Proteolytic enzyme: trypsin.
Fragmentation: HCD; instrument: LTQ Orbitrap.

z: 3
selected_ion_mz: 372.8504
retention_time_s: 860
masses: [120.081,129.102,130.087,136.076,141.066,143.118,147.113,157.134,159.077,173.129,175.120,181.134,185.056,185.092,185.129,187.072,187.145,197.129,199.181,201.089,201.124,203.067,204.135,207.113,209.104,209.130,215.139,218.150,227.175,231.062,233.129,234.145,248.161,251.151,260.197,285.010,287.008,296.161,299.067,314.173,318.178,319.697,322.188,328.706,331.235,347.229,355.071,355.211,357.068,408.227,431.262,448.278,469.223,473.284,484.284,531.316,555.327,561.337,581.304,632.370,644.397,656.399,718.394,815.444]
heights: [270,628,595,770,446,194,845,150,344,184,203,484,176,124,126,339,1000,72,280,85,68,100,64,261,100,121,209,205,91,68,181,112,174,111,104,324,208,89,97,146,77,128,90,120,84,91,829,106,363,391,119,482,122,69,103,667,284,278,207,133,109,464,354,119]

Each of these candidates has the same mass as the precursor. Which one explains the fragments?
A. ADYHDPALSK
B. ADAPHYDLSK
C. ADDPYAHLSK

Candidate C. Matched b and y ions stand at 4 for A, 4 for B and 9 for C.

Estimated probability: 0.99
Peak labels:
mz,ion
129.102,y1-H2O
130.087,y1-NH3
136.076,Imm-Y
147.113,y1
159.077,a2
187.072,b2
234.145,y2
322.188,internal AHL
347.229,y3
408.227,y7^2
469.223,internal PYAH
484.284,y4
555.327,y5
718.394,y6
815.444,y7